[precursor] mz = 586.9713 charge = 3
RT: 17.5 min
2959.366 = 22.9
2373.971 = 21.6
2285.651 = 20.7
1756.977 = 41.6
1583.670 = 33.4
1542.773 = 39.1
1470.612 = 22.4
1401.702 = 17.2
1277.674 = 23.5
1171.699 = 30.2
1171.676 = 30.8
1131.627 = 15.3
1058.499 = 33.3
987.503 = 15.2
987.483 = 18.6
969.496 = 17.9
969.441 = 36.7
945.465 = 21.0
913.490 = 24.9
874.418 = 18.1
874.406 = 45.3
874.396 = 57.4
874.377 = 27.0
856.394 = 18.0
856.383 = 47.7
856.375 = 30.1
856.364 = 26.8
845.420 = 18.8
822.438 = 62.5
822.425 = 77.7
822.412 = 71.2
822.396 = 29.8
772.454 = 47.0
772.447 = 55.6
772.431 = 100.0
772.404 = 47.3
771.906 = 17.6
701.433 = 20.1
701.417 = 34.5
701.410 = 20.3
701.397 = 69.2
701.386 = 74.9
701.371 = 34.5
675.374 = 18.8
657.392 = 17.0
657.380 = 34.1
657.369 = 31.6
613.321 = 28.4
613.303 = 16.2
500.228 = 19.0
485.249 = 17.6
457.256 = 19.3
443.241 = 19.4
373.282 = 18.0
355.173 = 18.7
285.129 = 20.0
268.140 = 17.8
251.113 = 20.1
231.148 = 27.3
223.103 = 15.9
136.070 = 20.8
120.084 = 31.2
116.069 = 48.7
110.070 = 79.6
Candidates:
* LSFHQGCTIASQRLTP - highly likely, 90%
Error: +2.1 ppm
Intensity explained: 34%
Annotated peaks: 116.069 -> y1, 701.397 -> y6, 772.431 -> y7, 485.249 -> b4, 613.303 -> b5, 874.396 -> b8, 987.483 -> b9, 1058.499 -> b10, 1542.773 -> b14, 771.906 -> b14^2, 822.425 -> b15^2, 856.375 -> b8-H2O, 969.441 -> b9-H2O, 457.256 -> a4, 443.241 -> int ASQR, 500.228 -> int SFHQ, 110.070 -> imm H

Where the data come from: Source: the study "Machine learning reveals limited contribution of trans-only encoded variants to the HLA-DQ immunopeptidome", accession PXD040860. Organism: Homo sapiens. The sample: run type: fraction series; strain: IHW09013; material: HLA-homozygous B lymphoblastoid cells; medium: RPMI with 15% fetal bovine serum and sodium pyruvate; extract: HLA-DQ-bound peptides (SPVL3 antibody affinity eluate); fraction: RP-HPLC fraction 22. No digest: the peptides were measured without adding a protease. The instrument in this experiment was TripleTOF 5600.